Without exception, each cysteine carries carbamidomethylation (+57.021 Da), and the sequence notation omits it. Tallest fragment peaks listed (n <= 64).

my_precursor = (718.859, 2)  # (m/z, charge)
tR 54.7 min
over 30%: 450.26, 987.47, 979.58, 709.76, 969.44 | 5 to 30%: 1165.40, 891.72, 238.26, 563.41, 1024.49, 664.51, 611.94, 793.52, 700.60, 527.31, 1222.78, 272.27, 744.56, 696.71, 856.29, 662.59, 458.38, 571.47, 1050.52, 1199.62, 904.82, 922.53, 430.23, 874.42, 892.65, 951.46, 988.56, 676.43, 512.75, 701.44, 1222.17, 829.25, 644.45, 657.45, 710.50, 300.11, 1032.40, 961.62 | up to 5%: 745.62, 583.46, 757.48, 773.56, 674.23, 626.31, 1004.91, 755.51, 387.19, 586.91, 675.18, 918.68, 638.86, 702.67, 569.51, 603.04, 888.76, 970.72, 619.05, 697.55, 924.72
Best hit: ITGWGEETLPDGR[+6.0201] - 0.99
Calculated monoisotopic mass: 1435.7039 Da | Matched intensity: 58% | Bonds covered: 10 of 12 | Protein: Tubulointerstitial nephritis antigen-like (Tinagl1, Q99JR5) | Taxon: Mus musculus
Ions assigned:
450.26: y4
987.47: b9
979.58: y9
709.76: parent-H2O++
238.26: y2
563.41: y5
664.51: y6
611.94: y11++
793.52: y7
1222.78: y11
272.27: b3
662.59: y12++
458.38: b4
1199.62: b11
922.53: y8
874.42: b8
988.56: b9 isotope
644.45: b6
961.62: y9-H2O
583.46: y10++
773.56: b7
626.31: b6-H2O
755.51: b7-H2O

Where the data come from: This sample is of Mus musculus origin. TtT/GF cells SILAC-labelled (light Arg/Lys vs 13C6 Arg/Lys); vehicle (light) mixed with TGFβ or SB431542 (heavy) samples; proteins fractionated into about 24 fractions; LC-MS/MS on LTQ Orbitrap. Recorded for this sample: strain: TtT/GF; material: cultured cells; silac mix: vehicle (light) and SB431542 TGFβ receptor I inhibitor (heavy); fraction: fraction 3. Digest: trypsin. Acquisition instrument: LTQ Orbitrap. The fragment scans are low resolution (about ±0.5 m/z).